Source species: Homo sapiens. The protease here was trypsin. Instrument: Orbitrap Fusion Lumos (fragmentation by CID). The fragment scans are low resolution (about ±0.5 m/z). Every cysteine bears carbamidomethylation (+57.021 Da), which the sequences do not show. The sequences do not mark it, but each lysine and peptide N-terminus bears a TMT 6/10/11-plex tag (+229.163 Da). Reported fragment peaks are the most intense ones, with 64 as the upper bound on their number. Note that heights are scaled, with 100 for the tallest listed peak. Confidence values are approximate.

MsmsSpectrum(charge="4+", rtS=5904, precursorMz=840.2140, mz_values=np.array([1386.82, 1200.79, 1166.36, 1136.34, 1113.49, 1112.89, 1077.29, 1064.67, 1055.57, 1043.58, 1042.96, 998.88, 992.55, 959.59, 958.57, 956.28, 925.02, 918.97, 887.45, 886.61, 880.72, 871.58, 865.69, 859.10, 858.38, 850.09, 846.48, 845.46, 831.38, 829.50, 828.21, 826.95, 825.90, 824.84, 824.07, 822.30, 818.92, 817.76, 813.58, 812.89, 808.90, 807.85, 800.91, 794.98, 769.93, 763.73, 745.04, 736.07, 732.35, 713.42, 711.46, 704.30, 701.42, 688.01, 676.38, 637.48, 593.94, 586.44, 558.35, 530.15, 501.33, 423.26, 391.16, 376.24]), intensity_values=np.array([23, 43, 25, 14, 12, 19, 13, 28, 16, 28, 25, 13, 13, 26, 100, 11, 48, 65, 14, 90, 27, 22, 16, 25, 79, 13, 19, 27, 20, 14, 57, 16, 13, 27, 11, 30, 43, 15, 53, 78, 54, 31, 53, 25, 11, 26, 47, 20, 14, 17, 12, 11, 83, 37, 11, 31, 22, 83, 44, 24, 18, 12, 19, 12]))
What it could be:
#1 SAENTILPEEETVVQNTSAGKDPLK | 99%
Modified residues: only the fixed ones | Chemical formula: C137[13C]12H248N33[15N]3O50 | Calculated mass: 3356.8284 Da | Mass error: -0.4 ppm | Matched intensity: 49% | Bonds covered: 15 of 24 | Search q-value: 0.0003 | Source protein: Kinesin-like protein KIF14 (KIF14, Q15058) | Position in protein: 329-353 | Organism: Homo sapiens | Observed mass: 3356.827 Da
Interpreted peaks:
  376.24 y1
  586.44 y3
  701.42 y4
  530.15 y5^2
  558.35 y6^2
  593.94 y7^2
  637.48 y8^2
  688.01 y9^2
  745.04 y10^2
  808.90 y11^2
  858.38 y12^2
  1200.79 y18^2
  800.91 y18^3
  732.35 b5
  845.46 b6
  1055.57 b8
  822.30 b13^2
  871.58 b14^2
  992.55 b16^2
  1042.96 b17^2
  1386.82 b22^2
  812.89 b13-H2O^2
  958.57 b7 or y14^2